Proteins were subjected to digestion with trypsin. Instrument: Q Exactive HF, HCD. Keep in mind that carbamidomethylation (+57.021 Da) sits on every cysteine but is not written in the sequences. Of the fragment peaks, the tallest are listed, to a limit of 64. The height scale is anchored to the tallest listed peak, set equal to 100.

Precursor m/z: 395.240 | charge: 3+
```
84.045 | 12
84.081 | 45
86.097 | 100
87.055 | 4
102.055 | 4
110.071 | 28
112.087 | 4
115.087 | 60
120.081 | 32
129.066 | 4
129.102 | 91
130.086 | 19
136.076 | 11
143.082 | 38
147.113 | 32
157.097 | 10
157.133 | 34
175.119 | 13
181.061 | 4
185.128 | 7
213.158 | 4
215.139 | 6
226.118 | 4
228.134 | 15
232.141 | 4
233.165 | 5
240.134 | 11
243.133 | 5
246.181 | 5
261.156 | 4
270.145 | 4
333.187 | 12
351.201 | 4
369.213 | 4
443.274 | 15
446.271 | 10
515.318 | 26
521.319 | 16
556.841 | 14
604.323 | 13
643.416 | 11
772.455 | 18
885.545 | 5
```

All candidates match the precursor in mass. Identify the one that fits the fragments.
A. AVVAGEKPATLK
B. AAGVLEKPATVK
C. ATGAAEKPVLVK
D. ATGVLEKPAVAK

B: AAGVLEKPATVK.

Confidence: 0.99
Labelled peaks: 84.05 (immonium E-H2O), 84.08 (immonium K-NH3), 86.10 (immonium L/I), 102.06 (immonium E), 115.09 (a2), 129.07 (AG internal), 129.10 (y1-H2O), 130.09 (y1-NH3), 143.08 (b2), 147.11 (y1), 157.10 (GV internal), 213.16 (VL internal), 215.14 (LE-CO internal), 228.13 (AGV internal), 243.13 (LE internal), 246.18 (y2), 270.15 (PAT internal), 369.21 (PATV internal), 443.27 (y8++), 515.32 (y5), 521.32 (y10++), 556.84 (y11++), 643.42 (y6), 772.46 (y7), 885.55 (y8)